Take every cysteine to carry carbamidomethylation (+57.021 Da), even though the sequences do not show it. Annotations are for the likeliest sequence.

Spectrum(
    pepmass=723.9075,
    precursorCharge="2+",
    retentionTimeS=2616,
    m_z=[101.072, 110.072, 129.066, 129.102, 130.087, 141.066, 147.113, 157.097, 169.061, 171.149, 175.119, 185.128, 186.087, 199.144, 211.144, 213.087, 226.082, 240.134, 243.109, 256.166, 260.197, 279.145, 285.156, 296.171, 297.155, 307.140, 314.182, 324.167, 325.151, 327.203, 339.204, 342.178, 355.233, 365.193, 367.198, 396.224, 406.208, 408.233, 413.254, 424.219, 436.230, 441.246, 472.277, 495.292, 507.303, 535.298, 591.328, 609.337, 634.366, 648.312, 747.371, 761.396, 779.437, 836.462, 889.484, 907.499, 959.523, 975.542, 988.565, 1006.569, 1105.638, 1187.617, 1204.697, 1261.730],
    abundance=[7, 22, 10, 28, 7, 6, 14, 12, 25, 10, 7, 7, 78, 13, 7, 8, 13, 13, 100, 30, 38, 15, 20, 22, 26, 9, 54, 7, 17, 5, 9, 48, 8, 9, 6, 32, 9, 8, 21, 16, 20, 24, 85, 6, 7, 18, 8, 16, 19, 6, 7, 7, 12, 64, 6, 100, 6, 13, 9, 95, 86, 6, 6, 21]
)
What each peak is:
147.113: y1
260.197: y2
472.277: y4
609.337: y5
779.437: y7
836.462: y8
907.499: y9
1006.569: y10
1105.638: y11
1204.697: y12
1261.730: y13
186.087: b2
243.109: b3
342.178: b4
441.246: b5
975.542: b11
1187.617: b13
129.102: y1-H2O
130.087: y1-NH3
591.328: y5-H2O
889.484: y9-H2O
988.565: y10-H2O
169.061: b2-NH3
226.082: b3-NH3
324.167: b4-H2O
325.151: b4-NH3
424.219: b5-NH3
314.182: a4
413.254: a5
129.066: AG internal
157.097: GV internal
171.149: VV-CO internal
199.144: VV internal
213.087: PD internal
256.166: GVV internal
285.156: QGV internal
327.203: VVAG internal
355.233: GVVV internal
365.193: GGLH internal
101.072: imm. Q
110.072: imm. H
ID: GQGVVVAGGLHPDLK
Probability correct: 99%
Also possible: none in contention
Formula: C64H107N19O19 | Matched intensity: 81% | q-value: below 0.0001 | From protein: Aminotransferase, class V (MXAN_0256, Q1DFN6) | Order not shown by the fragments: G1-Q2, G9-L10, P12-D13

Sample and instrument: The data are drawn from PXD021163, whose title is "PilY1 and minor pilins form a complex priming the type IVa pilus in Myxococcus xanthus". The sample was obtained from Myxococcus xanthus DK 1622. Sample conditions: strain: DK1622 derivative. Proteolytic enzyme: trypsin. MS/MS acquired on Q Exactive.